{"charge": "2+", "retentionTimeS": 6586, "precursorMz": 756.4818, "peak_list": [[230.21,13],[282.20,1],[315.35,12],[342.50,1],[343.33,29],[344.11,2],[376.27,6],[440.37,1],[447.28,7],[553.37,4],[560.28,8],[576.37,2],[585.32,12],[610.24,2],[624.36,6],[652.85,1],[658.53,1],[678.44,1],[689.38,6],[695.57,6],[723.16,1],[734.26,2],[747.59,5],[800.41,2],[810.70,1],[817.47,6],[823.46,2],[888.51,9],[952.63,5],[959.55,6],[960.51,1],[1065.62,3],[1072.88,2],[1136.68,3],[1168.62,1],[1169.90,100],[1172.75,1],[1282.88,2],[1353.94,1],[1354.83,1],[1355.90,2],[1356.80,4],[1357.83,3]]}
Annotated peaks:
376.27,y1 +K(tmt)
447.28,y2 +A
560.28,y3 +L
689.38,y4 +E
817.47,y5 +Q
888.51,y6 +A
959.55,y7 +A
1169.90,y9 +PL
585.32,y9 2+
343.33,b1 +(tmt)-I
553.37,b3 +PL
624.36,b4 +A
695.57,b5 +A
823.46,b6 +Q
952.63,b7 +E
1065.62,b8 +L
1136.68,b9 +A
315.35,a1
747.59,prec-H2O 2+
960.51,y7 M+1
Possible sequences:
1. (tmt)-IPLAAQELAK(tmt) (0.99)
Precursor mass error: +0.1 ppm
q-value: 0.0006
From protein: Coatomer subunit epsilon (CopE) (PAPYR_8051, A0ABQ8UBJ7)
Position in protein: 176-185
Species: Paratrimastix pyriformis

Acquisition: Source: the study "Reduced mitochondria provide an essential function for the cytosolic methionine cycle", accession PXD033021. Organism: Paratrimastix pyriformis. Sample conditions: material: cells; tmt channels: differential centrifugation subcellular fractions (LOPIT). The protease here was trypsin. The measurements used Orbitrap Fusion as the mass spectrometer and CID for fragmentation. Fragments were measured at unit resolution, so match them within 0.5 m/z.